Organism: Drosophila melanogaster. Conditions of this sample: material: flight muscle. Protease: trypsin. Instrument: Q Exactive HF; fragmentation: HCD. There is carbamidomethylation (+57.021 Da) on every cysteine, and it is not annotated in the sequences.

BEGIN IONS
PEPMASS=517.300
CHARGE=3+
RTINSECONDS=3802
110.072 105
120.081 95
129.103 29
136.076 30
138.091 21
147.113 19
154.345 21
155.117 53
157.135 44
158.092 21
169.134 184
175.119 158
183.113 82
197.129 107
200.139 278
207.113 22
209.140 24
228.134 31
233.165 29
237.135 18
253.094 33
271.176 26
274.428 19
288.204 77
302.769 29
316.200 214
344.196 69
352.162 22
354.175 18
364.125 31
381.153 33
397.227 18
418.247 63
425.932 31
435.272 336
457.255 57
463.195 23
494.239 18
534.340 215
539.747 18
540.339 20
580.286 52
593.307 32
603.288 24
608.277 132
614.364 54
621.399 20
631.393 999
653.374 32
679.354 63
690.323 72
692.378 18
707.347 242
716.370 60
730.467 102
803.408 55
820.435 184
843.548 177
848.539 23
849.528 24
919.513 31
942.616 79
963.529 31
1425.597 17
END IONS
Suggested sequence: NLQDHVLVPVFLR (99%)
Explained intensity: 84%; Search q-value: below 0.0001; Observed mass: 1548.878 Da; Residues whose order the peaks leave open: N1-L2, Q3-D4
Peak assignments: 110.07: H immonium | 120.08: F immonium | 158.09: y1-NH3 | 169.13: internal-VP-CO | 175.12: y1 | 197.13: internal-VP | 200.14: a2 | 209.14: internal-HV-CO | 228.13: b2 | 237.14: internal-HV | 253.09: internal-DH | 271.18: y2-NH3 | 288.20: y2 | 316.20: y5++ | 344.20: internal-PVF | 352.16: internal-DHV | 354.18: b6++ | 381.15: internal-QDH | 418.25: y3-NH3 | 435.27: y3 | 494.24: internal-LQDH | 534.34: y4 | 540.34: y9++ | 580.29: a5 | 608.28: b5 | 614.36: y5-NH3 | 631.39: y5 | 653.37: y11-NH3++ | 679.35: a6 | 690.32: b6-NH3 | 707.35: b6 | 730.47: y6 | 803.41: b7-NH3 | 820.44: b7 | 843.55: y7 | 919.51: b8 | 942.62: y8